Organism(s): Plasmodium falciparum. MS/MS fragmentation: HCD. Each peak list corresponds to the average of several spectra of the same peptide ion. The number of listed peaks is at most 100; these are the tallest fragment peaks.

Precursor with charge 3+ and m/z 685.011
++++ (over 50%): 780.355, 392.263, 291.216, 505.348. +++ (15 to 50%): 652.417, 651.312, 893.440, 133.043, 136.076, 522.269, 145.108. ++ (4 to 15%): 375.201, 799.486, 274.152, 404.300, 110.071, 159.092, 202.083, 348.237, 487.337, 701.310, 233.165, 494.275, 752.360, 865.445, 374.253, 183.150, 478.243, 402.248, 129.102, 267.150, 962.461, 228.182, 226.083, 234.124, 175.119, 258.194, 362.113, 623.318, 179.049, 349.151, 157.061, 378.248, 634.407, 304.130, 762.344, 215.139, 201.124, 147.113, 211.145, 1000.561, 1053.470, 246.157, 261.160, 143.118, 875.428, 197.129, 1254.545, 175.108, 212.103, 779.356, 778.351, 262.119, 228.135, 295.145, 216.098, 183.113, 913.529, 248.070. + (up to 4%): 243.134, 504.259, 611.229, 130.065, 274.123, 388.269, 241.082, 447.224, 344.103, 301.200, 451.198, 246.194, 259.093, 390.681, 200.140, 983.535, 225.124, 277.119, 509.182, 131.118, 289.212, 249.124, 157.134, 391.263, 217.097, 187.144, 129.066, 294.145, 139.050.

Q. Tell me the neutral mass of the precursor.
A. 2052.011 Da; that is (m/z − 1.00728) times 3.

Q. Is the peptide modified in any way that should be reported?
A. Yes, it bears an iTRAQ 4-plex tag on the N-terminus, carbamidomethylation on C7 and an iTRAQ 4-plex tag on K14.

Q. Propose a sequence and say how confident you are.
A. (+144.10)-ETFEELC(+57.02)SNFFLTK(+144.10)
ID confidence: 0.99

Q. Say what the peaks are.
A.
* 780.355 = b5
* 392.263 = y2
* 291.216 = y1
* 505.348 = y3
* 652.417 = y4
* 651.312 = b4
* 893.440 = b6
* 133.043 = Imm-C(cam)
* 522.269 = b3
* 145.108 = intact tag
* 375.201 = b2
* 799.486 = y5
* 274.152 = b1
* 202.083 = internal SN
* 487.337 = y3-H2O
* 233.165 = internal FL-CO
* 494.275 = a3
* 752.360 = a5
* 865.445 = a6
* 374.253 = y2-H2O
* 267.150 = internal FF-CO
* 234.124 = internal NF-CO
* 362.113 = internal C(+57.02)SN
* 623.318 = a4
* 349.151 = internal SNF
* 634.407 = y4-H2O
* 762.344 = b5-H2O
* 215.139 = internal LT
* 1000.561 = y7
* 1053.470 = b7
* 246.157 = a1
* 261.160 = internal FL
* 875.428 = b6-H2O
* 197.129 = internal LT-H2O
* 1254.545 = b9
* 262.119 = internal NF
* 295.145 = internal FF
* 913.529 = y6
* 248.070 = internal C(+57.02)S
* 243.134 = internal EL
* 504.259 = b3-H2O
* 274.123 = internal LC(+57.02)
* 241.082 = internal EE-H2O
* 344.103 = internal C(+57.02)SN-H2O
* 259.093 = internal EE
* 983.535 = y7-NH3
* 225.124 = internal EL-H2O
* 277.119 = internal FE
* 509.182 = internal C(+57.02)SNF
* 249.124 = internal TF
* 187.144 = internal LT-CO

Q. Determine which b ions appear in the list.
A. b1, b2, b3, b4, b5, b6, b7 and b9.

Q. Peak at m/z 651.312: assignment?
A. m/z 651.312 is assigned as b4, that is, the first 4 residues (ETFE), charge 1+.